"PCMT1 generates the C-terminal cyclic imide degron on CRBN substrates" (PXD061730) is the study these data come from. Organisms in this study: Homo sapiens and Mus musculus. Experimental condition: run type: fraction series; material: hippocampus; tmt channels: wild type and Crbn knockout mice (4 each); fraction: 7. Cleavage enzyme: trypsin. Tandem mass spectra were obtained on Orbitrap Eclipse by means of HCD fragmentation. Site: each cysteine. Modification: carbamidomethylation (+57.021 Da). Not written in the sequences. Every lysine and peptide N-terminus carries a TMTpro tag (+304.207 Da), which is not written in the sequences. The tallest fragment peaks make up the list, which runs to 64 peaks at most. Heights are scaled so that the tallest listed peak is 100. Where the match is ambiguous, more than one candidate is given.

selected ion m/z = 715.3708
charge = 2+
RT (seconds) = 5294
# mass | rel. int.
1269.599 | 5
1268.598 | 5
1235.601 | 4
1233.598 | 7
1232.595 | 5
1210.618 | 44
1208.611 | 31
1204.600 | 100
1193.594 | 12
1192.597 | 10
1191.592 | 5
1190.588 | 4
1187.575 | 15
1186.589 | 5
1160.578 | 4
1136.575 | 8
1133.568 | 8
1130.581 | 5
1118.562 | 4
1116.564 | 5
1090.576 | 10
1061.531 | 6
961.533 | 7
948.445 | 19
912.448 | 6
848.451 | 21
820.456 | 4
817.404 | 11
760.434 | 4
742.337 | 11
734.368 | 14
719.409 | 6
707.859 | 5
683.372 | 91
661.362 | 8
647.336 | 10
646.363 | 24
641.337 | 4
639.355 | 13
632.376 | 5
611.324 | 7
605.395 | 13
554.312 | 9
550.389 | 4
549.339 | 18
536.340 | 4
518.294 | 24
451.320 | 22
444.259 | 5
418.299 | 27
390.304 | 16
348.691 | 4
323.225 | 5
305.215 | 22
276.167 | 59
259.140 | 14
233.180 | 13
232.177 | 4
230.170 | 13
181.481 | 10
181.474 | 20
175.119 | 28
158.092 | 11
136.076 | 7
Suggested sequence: LMM(+15.99)SELETR - 0.98
Mods: oxidation on M3; Calculated mass: 1428.7277 Da; Bond coverage: 7 of 8; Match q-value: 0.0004; Taxon: Mus musculus; Observed mass: 1428.727 Da
Peaks accounted for: y1-NH3 (158.092); y1 (175.119); y2-NH3 (259.140); y2 (276.167); intact tag (305.215); a1 (390.304); b1 (418.299); y4 (518.294); b2 (549.339); b3-CH4SO (632.376); y5 (647.336); precursor-CH4SO++ (683.372); b4-CH4SO (719.409); y6 (734.368); y7-CH4SO (817.404); b5-CH4SO (848.451); b5 (912.448); y8-CH4SO (948.445); b6-CH4SO (961.533); b7-CH4SO (1090.576); b7-H2O (1136.575)